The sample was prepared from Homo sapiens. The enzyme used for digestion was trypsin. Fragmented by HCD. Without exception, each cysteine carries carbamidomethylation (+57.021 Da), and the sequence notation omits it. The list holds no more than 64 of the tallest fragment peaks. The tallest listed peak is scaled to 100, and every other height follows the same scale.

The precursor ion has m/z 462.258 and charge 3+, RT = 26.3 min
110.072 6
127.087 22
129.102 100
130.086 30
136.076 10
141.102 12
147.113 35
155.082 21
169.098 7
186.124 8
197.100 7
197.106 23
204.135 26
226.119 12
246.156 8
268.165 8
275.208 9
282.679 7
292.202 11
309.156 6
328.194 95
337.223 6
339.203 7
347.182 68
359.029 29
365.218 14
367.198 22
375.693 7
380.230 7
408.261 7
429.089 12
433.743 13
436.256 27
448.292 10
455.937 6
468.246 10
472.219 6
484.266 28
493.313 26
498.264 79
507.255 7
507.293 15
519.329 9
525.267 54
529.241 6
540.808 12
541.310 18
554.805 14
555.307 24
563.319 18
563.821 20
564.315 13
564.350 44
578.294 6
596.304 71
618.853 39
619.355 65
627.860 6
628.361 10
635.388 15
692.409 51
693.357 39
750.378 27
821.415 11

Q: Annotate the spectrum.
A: 129.102 y1-H2O; 130.086 y1-NH3; 136.076 imm. Y; 147.113 y1; 186.124 y2-H2O; 204.135 y2; 226.119 int(AGP); 268.165 int(PGL); 282.679 b6++; 339.203 int(PGLA); 347.182 y7++; 365.218 int(PPGL); 367.198 y3; 375.693 y8++; 380.230 b4; 436.256 int(PPGLA); 468.246 y4; 493.313 b5; 507.255 y5-H2O; 507.293 int(PPGLAA); 525.267 y5; 564.350 b6; 578.294 y6-H2O; 596.304 y6; 635.388 b7; 692.409 b8; 693.357 y7; 750.378 y8; 821.415 y9

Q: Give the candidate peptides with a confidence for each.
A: KPPGLAAGPAGTYGK - 0.99

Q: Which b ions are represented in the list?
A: b4, b5, b6, b7 and b8.

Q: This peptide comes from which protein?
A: Trinucleotide repeat-containing gene 18 protein (TNRC18, O15417), residues 974 to 988.

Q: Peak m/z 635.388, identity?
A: The signal at m/z 635.388 is annotated b7: the first 7 residues (KPPGLAA), charge 1+.